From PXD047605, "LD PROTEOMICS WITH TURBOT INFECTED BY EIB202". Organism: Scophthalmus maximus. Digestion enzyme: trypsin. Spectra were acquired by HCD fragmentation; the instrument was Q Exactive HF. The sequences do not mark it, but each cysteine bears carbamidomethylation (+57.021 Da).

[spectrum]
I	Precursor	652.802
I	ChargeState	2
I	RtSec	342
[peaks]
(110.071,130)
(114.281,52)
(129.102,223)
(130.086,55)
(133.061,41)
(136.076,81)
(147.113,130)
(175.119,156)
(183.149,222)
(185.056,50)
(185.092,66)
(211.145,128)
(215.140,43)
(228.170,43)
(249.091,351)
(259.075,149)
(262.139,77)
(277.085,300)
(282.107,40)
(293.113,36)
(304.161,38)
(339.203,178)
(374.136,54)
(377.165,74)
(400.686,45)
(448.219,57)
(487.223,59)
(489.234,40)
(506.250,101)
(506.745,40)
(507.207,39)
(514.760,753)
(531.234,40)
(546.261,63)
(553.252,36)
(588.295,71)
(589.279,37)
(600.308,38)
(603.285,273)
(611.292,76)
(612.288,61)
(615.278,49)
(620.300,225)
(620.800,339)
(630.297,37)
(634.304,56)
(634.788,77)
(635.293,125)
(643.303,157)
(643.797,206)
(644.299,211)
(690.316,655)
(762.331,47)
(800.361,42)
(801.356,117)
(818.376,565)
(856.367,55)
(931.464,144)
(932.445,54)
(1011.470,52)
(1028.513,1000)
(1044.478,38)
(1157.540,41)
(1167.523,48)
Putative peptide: M(ox)EPLQSGGGQER, probability 0.99
Intensity explained: 71%
Bonds covered: 10 of 11
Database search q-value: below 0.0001
Observed mass: 1303.589 Da
Labelled peaks: 175.119 y1 | 304.161 y2 | 489.234 y4 | 546.261 y5 | 603.285 y6 | 690.316 y7 | 818.376 y8 | 931.464 y9 | 1028.513 y10 | 514.760 y10^2 | 1157.540 y11 | 277.085 b2 | 374.136 b3 | 487.223 b4 | 615.278 b5 | 800.361 y8-H2O | 801.356 y8-NH3 | 400.686 y8-H2O^2 | 506.250 y10-NH3^2 | 259.075 b2-H2O | 249.091 a2 | 620.800 p-CH4SO^2 | 643.797 p-H2O^2 | 183.149 internal PL-CO | 211.145 internal PL | 339.203 internal PLQ | 644.299 p-H2O^2 isotope